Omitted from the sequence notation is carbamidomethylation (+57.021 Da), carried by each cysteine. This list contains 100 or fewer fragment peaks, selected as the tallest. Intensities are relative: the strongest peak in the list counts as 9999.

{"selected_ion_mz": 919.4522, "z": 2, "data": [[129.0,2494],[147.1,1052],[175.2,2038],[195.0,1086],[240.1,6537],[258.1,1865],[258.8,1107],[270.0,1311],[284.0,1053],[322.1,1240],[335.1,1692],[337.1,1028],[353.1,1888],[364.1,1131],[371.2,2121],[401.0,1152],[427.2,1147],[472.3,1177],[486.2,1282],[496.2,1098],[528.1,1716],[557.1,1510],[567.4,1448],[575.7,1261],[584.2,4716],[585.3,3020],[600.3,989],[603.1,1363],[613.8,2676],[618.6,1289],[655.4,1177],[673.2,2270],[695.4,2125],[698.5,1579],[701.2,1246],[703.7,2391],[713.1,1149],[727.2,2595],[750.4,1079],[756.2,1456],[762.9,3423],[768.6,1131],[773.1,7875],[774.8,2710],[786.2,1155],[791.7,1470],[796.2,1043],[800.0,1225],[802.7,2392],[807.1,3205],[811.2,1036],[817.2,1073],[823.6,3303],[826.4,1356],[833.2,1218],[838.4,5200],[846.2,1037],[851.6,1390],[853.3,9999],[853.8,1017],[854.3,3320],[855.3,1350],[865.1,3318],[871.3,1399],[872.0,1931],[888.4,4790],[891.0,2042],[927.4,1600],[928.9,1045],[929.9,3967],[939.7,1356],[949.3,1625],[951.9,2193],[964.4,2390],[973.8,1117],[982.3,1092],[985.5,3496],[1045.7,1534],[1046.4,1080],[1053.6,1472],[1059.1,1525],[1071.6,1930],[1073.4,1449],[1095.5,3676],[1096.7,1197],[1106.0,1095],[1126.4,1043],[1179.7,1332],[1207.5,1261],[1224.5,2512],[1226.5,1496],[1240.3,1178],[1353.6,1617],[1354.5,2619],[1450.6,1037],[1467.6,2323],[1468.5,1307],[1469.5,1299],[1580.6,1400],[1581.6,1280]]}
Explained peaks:
| m/z | ion |
|---|---|
| 853.3 | y7+ |
| 240.1 | b2-H2O+ |
| 838.4 | b7-H2O+ |
| 584.2 | y4+ |
| 1095.5 | y9+ |
| 985.5 | b8+ |
| 1224.5 | y10+ |
| 964.4 | y8-H2O+ |
| 1467.6 | y12+ |
| 371.2 | b3+ |
| 175.2 | y1+ |
| 353.1 | b3-H2O+ |
| 258.1 | b2+ |
| 1353.6 | y11+ |
| 756.2 | y6+ |
| 1580.6 | y13+ |
| 1468.5 | y12+ M+1 |
| 1581.6 | y13+ M+1 |
| 1207.5 | y10-NH3+ |
| 1096.7 | y9+ M+1 |
| 427.2 | y7++ |
| 982.3 | y8+ |
| 1450.6 | y12-NH3+ |
Best match: EKINEELEPGDYFVR
Confidence in the match: 0.99
Other contenders: none
Modified residues: none
Monoisotopic mass: 1836.8894 Da
Mass error: +0.2 ppm
Intensity explained: 31%
Bonds covered: 10 of 14
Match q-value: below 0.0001
Neutral mass: 1836.890 Da
Order not fixed by the main ion series: E1-K2, G10-D11, Y12-V14

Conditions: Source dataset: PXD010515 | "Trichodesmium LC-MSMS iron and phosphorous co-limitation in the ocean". The sample under study is from Trichodesmium erythraeum IMS101. Experimental condition: strain: IMS101. Digested with trypsin. MS instrument: Orbitrap Fusion. Expect fragment mass errors of up to 0.5 m/z.